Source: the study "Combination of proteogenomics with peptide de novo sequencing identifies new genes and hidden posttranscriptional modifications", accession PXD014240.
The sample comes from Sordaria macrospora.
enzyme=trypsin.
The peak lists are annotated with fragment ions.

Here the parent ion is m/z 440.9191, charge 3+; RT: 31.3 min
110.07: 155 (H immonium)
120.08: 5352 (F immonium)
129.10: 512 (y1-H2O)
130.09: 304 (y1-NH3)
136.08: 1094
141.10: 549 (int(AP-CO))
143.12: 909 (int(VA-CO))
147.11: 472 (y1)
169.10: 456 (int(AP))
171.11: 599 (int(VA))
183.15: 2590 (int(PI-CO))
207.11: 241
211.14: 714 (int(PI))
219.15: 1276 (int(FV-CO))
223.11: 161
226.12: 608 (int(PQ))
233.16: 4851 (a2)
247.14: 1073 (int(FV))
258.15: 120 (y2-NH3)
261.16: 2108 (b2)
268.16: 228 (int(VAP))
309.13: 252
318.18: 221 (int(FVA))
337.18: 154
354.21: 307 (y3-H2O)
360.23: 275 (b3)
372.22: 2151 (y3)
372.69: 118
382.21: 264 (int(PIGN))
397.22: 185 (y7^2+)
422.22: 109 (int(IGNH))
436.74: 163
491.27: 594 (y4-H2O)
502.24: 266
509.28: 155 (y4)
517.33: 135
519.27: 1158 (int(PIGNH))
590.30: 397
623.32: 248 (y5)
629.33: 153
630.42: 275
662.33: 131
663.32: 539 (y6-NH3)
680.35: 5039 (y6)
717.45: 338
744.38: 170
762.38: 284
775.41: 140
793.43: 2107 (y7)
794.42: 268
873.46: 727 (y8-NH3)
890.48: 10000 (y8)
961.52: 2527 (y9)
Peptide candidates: {"LFVAPIGNHPQK": "high"}
Formula: C62H97N17O15 | Theoretical neutral mass: 1319.7350 Da | Mass error: +0.4 ppm | Matched intensity: 91% | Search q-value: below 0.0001 | Source protein: Methyltransferase (SMACR_01767, A0A8S9A3Z5) | Residues: 14-25 | Protein's organism: Sordaria macrospora | Stretches of unproven order: L1-F2, P10-Q11